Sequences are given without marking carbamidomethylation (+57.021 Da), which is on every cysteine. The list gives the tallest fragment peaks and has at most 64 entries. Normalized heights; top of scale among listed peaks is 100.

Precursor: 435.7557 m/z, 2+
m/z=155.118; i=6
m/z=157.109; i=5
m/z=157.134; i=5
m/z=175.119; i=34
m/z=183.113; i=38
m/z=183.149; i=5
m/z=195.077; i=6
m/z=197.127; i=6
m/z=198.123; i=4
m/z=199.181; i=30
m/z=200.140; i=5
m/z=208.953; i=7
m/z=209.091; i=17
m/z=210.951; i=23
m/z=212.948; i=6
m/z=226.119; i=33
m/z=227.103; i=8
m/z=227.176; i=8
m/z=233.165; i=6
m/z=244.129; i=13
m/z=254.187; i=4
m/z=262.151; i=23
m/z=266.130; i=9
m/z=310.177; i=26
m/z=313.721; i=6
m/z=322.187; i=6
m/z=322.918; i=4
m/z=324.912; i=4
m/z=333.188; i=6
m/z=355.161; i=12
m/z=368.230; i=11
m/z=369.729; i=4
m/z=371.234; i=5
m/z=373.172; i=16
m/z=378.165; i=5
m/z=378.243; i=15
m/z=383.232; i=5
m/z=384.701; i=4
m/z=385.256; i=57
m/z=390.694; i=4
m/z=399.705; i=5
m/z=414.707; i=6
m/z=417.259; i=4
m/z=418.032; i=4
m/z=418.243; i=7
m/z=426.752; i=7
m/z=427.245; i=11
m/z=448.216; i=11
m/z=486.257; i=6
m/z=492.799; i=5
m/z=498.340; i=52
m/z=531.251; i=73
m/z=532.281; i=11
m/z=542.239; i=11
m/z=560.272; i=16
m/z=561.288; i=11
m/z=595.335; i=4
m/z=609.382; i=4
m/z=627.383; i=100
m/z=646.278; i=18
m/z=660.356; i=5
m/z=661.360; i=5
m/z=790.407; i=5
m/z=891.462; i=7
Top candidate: DKEIPLR (firm, 99%)
Mods: none | Cleavages seen: 5 of 6 | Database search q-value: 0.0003 | Protein: mannose-1-phosphate guanylyltransferase (xanB, O66852) | Protein's organism: Aquifex aeolicus | Neutral mass: 869.497 Da
Identified fragments: y(1)-H2O (157.109), y(1) (175.119), b(2)-H2O (226.119), b(2)-NH3 (227.103), b(2) (244.129), b(3)-H2O (355.161), y(3)-NH3 (368.230), y(6)-NH3++ (369.729), b(3) (373.172), y(6)++ (378.243), y(3) (385.256), p-H2O++ (426.752), p-NH3++ (427.245), b(4) (486.257), y(4) (498.340), y(5) (627.383)

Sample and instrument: Sample source (organism): Aquifex aeolicus. Sample details: strain: VF5; material: cells; medium: SME mineral medium with H2/CO2 and thiosulfate; time: late exponential phase; extract: soluble fraction. Peptides were produced with trypsin as the protease. These are HCD spectra acquired on Q Exactive.